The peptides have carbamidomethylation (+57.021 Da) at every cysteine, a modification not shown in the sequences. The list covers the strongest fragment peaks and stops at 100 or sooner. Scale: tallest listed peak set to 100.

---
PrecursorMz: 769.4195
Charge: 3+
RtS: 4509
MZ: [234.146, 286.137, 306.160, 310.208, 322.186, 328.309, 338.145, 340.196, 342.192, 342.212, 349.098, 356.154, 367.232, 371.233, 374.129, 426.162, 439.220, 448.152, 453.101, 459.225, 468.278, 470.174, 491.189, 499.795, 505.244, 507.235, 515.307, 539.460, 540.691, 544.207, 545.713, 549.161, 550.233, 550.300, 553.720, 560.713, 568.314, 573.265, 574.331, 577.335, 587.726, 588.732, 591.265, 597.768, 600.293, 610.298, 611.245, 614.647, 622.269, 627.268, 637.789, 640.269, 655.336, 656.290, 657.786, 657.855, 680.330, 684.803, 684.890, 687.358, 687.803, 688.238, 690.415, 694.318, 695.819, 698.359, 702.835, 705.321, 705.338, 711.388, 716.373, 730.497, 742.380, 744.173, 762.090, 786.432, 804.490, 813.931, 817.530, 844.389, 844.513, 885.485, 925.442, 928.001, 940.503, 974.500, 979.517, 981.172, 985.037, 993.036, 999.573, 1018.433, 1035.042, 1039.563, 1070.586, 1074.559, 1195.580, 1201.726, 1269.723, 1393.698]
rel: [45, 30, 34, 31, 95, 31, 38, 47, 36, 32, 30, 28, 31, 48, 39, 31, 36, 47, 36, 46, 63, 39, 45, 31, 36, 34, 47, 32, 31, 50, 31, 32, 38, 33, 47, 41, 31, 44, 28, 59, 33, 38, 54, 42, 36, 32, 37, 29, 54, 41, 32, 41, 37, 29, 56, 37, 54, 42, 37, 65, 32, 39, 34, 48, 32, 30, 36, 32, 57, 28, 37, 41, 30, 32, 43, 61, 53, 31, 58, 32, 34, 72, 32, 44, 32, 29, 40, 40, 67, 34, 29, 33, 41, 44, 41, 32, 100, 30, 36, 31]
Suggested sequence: APAVDLLEEAADLLVVHLDFR (confidence 90%)
Molecular formula: C105H168N26O32
Bonds covered: 9 of 20
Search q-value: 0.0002
Protein: Peroxisome assembly protein 26 (PEX26, Q7Z412)
Protein positions: 32-52
Species: Homo sapiens
Stretches of unproven order: A1-L7, A10-D12, L18-D19, F20-R21
Ions assigned: 1195.580 is b12, 322.186 is y2, 885.485 is y7, 687.358 is y5, 786.432 is y6, 684.890 is y12²⁺, 993.036 is b19²⁺, 550.300 is y4, 499.795 is y8²⁺, 813.931 is y14²⁺

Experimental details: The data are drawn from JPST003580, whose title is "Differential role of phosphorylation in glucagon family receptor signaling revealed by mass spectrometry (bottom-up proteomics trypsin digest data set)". The sample was taken from Homo sapiens. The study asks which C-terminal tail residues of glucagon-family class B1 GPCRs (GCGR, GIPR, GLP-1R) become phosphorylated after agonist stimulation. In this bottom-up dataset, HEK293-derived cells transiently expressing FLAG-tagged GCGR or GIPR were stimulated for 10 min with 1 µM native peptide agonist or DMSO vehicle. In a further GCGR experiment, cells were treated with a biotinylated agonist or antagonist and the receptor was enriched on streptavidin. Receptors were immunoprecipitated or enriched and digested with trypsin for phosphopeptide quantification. The sample: strain: FreeStyle 293-F; material: cells; treatment: biotinylated GCGR agonist; dose: 1 µM; time: 10 min. Protein cleavage by trypsin.